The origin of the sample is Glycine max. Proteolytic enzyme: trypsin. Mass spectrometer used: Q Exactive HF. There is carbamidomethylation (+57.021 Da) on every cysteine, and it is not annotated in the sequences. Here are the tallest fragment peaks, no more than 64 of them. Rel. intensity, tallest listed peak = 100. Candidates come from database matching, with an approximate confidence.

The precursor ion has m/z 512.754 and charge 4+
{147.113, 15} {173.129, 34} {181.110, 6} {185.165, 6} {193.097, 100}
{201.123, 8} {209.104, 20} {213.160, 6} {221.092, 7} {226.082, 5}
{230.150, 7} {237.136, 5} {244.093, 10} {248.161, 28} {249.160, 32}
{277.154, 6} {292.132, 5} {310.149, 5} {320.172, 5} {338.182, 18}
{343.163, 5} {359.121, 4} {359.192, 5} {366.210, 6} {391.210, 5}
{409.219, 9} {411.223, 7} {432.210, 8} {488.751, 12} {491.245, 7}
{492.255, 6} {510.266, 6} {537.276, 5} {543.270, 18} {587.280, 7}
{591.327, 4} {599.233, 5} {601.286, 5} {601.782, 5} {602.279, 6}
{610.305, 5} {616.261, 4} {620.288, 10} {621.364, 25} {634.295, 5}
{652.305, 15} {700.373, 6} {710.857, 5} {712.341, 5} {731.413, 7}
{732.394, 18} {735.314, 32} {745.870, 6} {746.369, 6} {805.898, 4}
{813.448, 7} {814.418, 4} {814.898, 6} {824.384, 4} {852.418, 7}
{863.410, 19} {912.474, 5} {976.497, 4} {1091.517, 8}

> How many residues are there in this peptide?
It has 18 residues.

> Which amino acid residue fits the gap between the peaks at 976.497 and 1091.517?
Peak-to-peak difference 115.020; matches aspartate (D), residue mass 115.027.

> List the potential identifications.
GYTVHATVQDIKDENETK [99%]

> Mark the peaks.
193.097,a2
173.129,internal TV-CO
735.314,y6
248.161,y2
209.104,internal HA
863.410,y7
543.270,y14+++
338.182,internal TVH
147.113,y1
488.751,y8++
620.288,y5
244.093,internal QD
409.219,internal TVHA
1091.517,y9
432.210,y7++
201.123,internal TV
491.245,y4
221.092,b2
230.150,y2-H2O
746.369,y13++ isotope
181.110,internal HA-CO
745.870,y13++
602.279,y5-H2O
237.136,internal VH
310.149,internal HAT
601.782,y10-NH3++
601.286,y10-H2O++
343.163,internal VQD
712.341,b7-H2O
320.172,internal TVH-H2O
359.192,y3-H2O
976.497,y8
359.121,internal DEN

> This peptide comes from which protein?
NAD-dependent epimerase/dehydratase domain-containing protein (LOC100806281, A0A0R4J4L1), residues 26 to 43 (not unique: other genes encoding it, 4).

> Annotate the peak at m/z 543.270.
m/z 543.270 is due to y14+++, that is, the last 14 residues (HATVQDIKDENETK), charge 3+.